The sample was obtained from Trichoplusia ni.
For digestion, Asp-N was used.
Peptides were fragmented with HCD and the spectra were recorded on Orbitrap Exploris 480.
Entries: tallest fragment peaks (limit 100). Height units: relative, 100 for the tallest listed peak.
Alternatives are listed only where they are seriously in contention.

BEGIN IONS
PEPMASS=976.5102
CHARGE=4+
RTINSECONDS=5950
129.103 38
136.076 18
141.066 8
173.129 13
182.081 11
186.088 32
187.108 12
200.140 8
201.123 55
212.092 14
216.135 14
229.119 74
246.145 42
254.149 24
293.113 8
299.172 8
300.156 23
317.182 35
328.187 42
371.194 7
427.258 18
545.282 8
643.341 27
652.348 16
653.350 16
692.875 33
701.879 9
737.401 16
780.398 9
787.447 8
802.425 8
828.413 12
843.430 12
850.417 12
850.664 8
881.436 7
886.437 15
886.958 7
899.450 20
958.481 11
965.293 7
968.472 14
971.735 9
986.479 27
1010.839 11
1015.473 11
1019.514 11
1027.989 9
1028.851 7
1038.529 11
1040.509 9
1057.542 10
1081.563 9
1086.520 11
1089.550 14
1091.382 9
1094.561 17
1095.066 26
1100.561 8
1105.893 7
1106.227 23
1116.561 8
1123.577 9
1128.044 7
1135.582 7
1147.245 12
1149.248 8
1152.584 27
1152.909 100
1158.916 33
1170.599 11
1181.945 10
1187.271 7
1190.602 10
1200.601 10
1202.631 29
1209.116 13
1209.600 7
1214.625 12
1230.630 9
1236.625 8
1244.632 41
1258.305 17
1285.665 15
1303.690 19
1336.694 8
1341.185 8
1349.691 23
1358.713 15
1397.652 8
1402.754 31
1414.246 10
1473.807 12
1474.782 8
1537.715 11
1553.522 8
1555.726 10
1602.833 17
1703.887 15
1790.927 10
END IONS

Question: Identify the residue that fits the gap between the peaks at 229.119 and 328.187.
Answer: The gap comes to 99.068. The residue that fits is valine (V), residue mass 99.068.

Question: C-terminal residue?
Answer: L/I (leucine or isoleucine).

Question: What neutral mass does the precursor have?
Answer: Evaluating 4 × (m/z − 1.00728) gives 3902.012 Da.

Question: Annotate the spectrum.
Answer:
m/z 186.088: internal AN
m/z 201.123: a2
m/z 216.135: internal SK
m/z 229.119: b2
m/z 246.145: y2
m/z 299.172: y3-H2O
m/z 300.156: y3-NH3
m/z 317.182: y3
m/z 328.187: b3
m/z 427.258: b4
m/z 545.282: b10 2+
m/z 643.341: b12-H2O 2+
m/z 652.348: b12 2+
m/z 692.875: b13-H2O 2+
m/z 701.879: b13 2+
m/z 737.401: b14 2+
m/z 787.447: b7
m/z 843.430: b16-H2O 2+
m/z 886.958: b17-H2O 2+
m/z 1089.550: b10
m/z 1094.561: b21 2+
m/z 1095.066: b21 2+ M+1
m/z 1100.561: y22 2+
m/z 1105.893: b32 3+
m/z 1106.227: b32 3+ M+1
m/z 1200.601: b23-NH3 2+
m/z 1202.631: b11
m/z 1209.116: b23 2+
m/z 1244.632: b24 2+
m/z 1285.665: b12-H2O
m/z 1303.690: b12
m/z 1341.185: b26-NH3 2+
m/z 1349.691: b26 2+
m/z 1402.754: b13
m/z 1473.807: b14
m/z 1602.833: b15
m/z 1703.887: b16
m/z 1790.927: b17

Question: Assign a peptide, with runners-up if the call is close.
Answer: DIVVFGRAC(+57.02)ALTVAETSKPGDTQAPLKDSTGEASIANL (fairly high)

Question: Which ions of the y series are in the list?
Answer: y2, y3 and y22.

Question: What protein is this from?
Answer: Succinate dehydrogenase [ubiquinone] flavoprotein subunit, mitochondrial (LOC113493067, A0A7E5VEH7), residues 451 to 488.

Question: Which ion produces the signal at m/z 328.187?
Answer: m/z 328.187 is assigned as b3, that is, the first 3 residues (DIV), charge 1+.

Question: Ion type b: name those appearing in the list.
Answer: b2, b3, b4, b7, b10, b11, b12, b13, b14, b15, b16, b17, b21, b23, b24, b26 and b32.